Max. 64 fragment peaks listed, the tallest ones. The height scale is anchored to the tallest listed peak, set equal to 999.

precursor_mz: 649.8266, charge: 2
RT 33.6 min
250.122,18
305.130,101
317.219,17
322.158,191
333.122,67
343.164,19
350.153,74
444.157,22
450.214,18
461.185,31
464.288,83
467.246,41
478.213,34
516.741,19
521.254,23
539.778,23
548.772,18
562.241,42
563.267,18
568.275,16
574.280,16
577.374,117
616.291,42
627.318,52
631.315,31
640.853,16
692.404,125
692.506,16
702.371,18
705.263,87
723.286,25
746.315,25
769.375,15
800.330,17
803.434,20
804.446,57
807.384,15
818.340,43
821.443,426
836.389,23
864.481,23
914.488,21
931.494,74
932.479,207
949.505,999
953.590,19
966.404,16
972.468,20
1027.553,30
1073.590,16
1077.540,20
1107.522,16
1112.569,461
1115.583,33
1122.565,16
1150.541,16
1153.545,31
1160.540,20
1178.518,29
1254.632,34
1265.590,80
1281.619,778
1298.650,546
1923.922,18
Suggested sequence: WYQEDLFGLK, 0.99
PTMs: none | Chemical formula: C63H87N13O17 | Precursor error: +3.4 ppm | Intensity explained: 64% | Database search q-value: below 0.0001 | Order not shown by the fragments: G8-K10
Ions assigned: {"y3": 317.22, "y4": 464.29, "y5": 577.37, "y6": 692.40, "y7": 821.44, "y8": 949.51, "y9": 1112.57, "b2": 350.15, "b3": 478.21, "y7-H2O": 803.43, "y8-H2O": 931.49, "y8-NH3": 932.48, "b3-NH3": 461.19, "b5-NH3": 705.26, "b6-NH3": 818.34, "a2": 322.16, "a3": 450.21, "precursor": 1298.65}

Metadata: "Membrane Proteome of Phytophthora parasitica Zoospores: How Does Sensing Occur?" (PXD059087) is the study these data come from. The sample comes from Phytophthora nicotianae. Enzyme: trypsin. Instrument for these spectra: timsTOF Pro.